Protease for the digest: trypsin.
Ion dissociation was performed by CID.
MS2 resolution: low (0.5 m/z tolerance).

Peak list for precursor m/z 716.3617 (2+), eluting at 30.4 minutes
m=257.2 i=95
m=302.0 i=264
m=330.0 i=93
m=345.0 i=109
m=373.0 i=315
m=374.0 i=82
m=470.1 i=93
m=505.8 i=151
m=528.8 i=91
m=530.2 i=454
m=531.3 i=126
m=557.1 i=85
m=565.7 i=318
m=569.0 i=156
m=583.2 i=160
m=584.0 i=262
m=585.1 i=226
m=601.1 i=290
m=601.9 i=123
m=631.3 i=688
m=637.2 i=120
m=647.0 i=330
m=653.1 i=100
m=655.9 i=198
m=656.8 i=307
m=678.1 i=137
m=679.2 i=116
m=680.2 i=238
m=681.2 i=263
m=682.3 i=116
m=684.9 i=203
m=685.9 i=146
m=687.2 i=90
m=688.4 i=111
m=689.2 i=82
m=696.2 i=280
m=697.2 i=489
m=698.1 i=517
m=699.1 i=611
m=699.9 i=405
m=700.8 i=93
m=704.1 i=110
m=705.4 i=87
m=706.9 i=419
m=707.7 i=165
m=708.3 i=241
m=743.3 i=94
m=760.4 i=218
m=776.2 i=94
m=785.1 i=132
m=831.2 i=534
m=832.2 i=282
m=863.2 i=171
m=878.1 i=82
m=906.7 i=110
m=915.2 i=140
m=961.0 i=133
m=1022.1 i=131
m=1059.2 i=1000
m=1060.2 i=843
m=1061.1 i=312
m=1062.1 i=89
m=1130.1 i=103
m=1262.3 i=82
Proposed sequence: AVMAPVSEPTSTNK, probability 0.99
Precursor error: +0.9 ppm
Residues the ladder does not order: A1-V2, P9-K14
Peak identities: 302.0 b3, 345.0 a4 or y3-17, 373.0 b4, 374.0 b4 M+1, 470.1 b5, 530.2 y10^2+, 565.7 y11^2+, 569.0 b6, 631.3 y12^2+, 647.0 y6, 706.9 precursor-18^2+, 776.2 y7, 785.1 b8, 863.2 y8, 1059.2 y10, 1060.2 y10 M+1